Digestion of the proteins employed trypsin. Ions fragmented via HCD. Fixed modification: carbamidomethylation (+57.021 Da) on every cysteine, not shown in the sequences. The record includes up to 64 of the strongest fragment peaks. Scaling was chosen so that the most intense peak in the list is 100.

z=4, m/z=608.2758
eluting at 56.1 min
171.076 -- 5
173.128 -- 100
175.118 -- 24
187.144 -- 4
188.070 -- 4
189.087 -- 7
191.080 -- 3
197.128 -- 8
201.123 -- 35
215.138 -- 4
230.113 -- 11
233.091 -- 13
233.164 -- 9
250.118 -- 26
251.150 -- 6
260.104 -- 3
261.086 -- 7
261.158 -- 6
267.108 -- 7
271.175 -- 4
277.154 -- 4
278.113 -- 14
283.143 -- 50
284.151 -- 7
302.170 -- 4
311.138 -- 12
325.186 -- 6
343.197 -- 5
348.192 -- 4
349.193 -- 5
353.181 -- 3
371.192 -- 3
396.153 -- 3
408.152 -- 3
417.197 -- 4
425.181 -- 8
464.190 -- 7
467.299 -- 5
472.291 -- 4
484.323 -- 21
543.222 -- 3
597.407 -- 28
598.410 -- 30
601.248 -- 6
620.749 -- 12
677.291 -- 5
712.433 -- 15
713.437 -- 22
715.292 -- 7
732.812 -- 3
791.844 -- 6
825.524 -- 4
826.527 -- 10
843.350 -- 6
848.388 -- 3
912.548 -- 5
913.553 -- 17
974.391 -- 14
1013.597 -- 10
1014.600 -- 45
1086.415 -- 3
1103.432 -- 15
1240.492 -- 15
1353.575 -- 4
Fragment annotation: 175.12: y1; 464.19: y3; 601.25: y4; 715.29: y5; 843.35: y6; 974.39: y7; 1103.43: y8; 1240.49: y9; 620.75: y9++; 1353.58: y10; 677.29: y10++; 791.84: y12++; 311.14: b2; 425.18: b3; 848.39: b6; 1086.42: y8-NH3; 732.81: y11-NH3++; 408.15: b3-NH3; 283.14: a2; 325.19: internal-LTQ-H2O; 343.20: internal-LTQ
Top candidate: FYNYFLTQLHEMQNHCER
How sure: very strong, 99%
Modified residues: only the fixed ones | Monoisotopic mass: 2429.0681 Da | Bond coverage: 12 of 17 | Precursor neutral mass: 2429.074 Da
Probable co-eluting peptide: TVTSLDLPVLR (2+, m/z 607.36): 201.12: b2; 302.17: b3; 484.32: y4; 597.41: y5; 712.43: y6; 912.55: y8; 1013.60: y9